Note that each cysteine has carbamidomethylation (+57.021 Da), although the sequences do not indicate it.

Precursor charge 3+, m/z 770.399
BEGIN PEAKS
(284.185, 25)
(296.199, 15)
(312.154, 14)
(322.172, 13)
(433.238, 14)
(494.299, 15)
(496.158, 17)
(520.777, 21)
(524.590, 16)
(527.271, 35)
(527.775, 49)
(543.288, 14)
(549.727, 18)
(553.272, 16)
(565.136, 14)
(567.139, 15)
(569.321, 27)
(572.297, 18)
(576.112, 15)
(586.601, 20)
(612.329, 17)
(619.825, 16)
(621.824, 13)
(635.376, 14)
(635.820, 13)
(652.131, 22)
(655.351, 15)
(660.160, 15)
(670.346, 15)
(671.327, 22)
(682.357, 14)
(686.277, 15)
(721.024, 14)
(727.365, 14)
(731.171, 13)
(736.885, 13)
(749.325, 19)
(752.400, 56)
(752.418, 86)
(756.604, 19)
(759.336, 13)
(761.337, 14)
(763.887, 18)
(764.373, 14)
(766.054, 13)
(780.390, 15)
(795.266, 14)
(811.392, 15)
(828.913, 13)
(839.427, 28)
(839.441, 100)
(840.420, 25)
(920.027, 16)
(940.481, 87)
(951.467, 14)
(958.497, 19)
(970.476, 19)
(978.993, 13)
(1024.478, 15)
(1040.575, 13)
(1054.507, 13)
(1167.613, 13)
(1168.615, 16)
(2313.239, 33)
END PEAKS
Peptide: IPEISIADMTAQVTSPSGQVHK
Match confidence: probable
Mods: none
Molecular formula: C99H165N27O34S
Monoisotopic mass: 2308.1733 Da
Share of listed intensity explained: 29%
Bond coverage: 8 of 21
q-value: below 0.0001
From protein: Filamin A (flna, A0A8C9YZV6)
Location: 2099-2120
Precursor neutral mass: 2308.175 Da
Order taken from the database: I1-I6, A7-D8, Q12-V13, T14-S15, S17-K22
Assignments: 322.17 b3-H2O, 619.83 y12(2+), 635.38 b6-H2O, 655.35 y6, 670.35 y13(2+), 727.37 y14-NH3(2+), 752.40 y7, 828.91 y16(2+), 839.44 b8, 940.48 y9, 970.48 b9, 1167.61 y11, 1168.62 y11 M+1

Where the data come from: Proteolysis: trypsin. For these measurements the instrument was timsTOF Pro.